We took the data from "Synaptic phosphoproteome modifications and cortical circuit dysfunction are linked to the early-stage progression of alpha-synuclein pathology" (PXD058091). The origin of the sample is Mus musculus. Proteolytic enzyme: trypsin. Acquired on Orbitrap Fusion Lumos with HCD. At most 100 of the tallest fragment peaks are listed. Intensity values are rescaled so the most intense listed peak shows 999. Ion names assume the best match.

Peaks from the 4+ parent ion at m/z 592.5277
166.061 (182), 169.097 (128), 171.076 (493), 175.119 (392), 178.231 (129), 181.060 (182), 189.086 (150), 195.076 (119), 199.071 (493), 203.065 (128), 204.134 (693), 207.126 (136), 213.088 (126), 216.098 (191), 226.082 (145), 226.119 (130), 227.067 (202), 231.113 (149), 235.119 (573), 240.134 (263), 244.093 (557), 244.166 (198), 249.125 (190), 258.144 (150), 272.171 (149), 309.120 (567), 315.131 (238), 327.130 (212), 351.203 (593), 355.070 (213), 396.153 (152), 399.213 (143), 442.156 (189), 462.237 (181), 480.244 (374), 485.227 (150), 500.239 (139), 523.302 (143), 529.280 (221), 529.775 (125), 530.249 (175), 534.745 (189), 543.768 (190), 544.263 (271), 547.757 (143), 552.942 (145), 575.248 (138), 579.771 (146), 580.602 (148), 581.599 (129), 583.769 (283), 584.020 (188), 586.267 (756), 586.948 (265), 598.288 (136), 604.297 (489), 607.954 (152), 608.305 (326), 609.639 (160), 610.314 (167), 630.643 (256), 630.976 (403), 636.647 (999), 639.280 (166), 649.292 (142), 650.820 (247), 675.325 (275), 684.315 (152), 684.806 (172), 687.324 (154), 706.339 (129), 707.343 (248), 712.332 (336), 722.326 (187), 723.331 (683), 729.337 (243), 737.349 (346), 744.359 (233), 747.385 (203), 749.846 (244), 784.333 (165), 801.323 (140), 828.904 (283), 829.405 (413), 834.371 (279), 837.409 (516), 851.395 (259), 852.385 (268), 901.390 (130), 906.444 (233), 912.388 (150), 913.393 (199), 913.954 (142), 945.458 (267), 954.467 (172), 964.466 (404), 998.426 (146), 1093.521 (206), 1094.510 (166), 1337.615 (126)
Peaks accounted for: 189.086 (a2) | 199.071 (b2-H2O) | 204.134 (y2) | 327.130 (b3-H2O) | 351.203 (y3) | 442.156 (b4-H2O) | 462.237 (y4-H2O) | 480.244 (y4) | 604.297 (y15+++) | 608.305 (y5) | 636.647 (y16+++) | 687.324 (internal-PHSIHD) | 723.331 (y6) | 737.349 (y12++) | 749.846 (b13-H2O++) | 828.904 (y14-NH3++) | 829.405 (y14-NH3++ iso1) | 834.371 (y7-NH3) | 837.409 (y14++) | 851.395 (y7) | 945.458 (y16-H2O++) | 954.467 (y16++) | 964.466 (y8) | 1093.521 (y9)
Best hit: ESQDPHSIHDKELQDQEFGK, probability 0.99
Chemical formula: C100H151N29O38 | Mass error: +1.8 ppm | Share of listed intensity explained: 36% | Bonds covered: 12 of 19 | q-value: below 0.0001 | Species: Mus musculus | Residues the ladder does not order: E1-D4, S7-I8, H9-K11, G19-K20